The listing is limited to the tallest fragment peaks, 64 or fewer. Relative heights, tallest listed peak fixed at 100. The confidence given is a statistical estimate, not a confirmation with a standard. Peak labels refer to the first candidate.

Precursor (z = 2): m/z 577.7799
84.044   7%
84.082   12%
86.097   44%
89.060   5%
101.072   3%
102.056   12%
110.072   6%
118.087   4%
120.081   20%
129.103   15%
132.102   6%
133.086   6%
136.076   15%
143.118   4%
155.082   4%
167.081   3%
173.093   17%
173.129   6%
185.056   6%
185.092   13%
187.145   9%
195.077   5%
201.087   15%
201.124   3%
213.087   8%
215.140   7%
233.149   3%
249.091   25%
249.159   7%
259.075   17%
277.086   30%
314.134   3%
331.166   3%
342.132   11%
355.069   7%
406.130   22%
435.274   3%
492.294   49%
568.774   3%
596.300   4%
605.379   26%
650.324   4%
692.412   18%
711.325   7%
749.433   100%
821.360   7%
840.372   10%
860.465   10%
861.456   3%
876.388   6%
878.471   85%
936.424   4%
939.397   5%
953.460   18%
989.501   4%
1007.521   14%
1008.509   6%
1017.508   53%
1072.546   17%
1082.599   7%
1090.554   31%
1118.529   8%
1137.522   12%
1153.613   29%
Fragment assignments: {"84.044": "immonium E-H2O", "86.097": "immonium L/I", "102.056": "immonium E", "120.081": "immonium F", "132.102": "y1", "173.129": "internal SI-CO", "201.124": "internal SI", "213.087": "b2-CH4SO", "249.091": "a2", "259.075": "b2-H2O", "277.086": "b2", "342.132": "b3-CH4SO", "406.130": "b3", "435.274": "y3", "492.294": "y4", "568.774": "precursor-H2O²⁺", "605.379": "y5", "692.412": "y6", "749.433": "y7", "860.465": "y8-H2O", "861.456": "y8-NH3", "876.388": "b8", "878.471": "y8", "989.501": "y9-H2O", "1007.521": "y9"}
Rank 1: M[Oxidation]EEGSIGRFI [confident]
Share of listed intensity explained: 57%
Bond coverage: 9 of 9
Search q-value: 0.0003
Protein: All-trans-retinol 13,14-reductase (RETSAT, Q6NUM9)
Protein positions: 126-135
Species: Homo sapiens
Order taken from the database: none

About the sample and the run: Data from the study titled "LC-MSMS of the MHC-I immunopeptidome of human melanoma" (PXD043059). Sample origin: Homo sapiens. Experimental condition: extract: MHC class I immunoprecipitated peptides. Note that the peptides were measured with no protease digestion. The mass spectrometer used for acquisition was orbitrap.